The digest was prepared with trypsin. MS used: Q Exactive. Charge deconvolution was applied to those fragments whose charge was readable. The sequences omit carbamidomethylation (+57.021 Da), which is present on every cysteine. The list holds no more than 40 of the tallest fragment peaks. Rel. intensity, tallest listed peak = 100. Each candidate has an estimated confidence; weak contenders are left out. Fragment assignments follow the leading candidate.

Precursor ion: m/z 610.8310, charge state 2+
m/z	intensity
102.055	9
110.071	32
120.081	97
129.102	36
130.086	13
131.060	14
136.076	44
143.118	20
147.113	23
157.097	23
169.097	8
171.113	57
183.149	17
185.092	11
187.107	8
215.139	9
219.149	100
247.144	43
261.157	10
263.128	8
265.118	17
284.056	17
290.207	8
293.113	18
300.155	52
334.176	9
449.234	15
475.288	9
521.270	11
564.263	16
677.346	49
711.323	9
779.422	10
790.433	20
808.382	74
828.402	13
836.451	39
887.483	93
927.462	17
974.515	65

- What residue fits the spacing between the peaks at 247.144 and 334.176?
  The gap equals 87.032 and corresponds to serine (S), which has a residue mass of 87.032.

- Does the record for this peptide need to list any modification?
  No, none.

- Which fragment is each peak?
  * 219.15 = a2
* 120.08 = imm(F)
* 887.48 = y8
* 974.52 = y9
* 677.35 = y6
* 247.14 = b2
* 129.10 = y1-H2O
* 157.10 = internal-SP-CO
* 147.11 = y1
* 790.43 = y7
* 130.09 = y1-NH3
* 185.09 = internal-SP
* 475.29 = y4
* 334.18 = b3
* 187.11 = internal-VS
* 169.10 = internal-VS-H2O

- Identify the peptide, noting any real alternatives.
  - FVSPISDQTVK [99%]

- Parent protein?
  Titin isoform X1 (ttn.2, A0AC58GHF7), residues 10215 to 10225.

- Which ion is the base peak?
  mz=219.149; ion=a2; description=the first 2 residues (FV), charge 1+, minus CO

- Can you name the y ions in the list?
  y1, y4, y6, y7, y8 and y9.

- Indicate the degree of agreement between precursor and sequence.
  The error is +2.1 ppm relative to the theoretical m/z of 610.8297.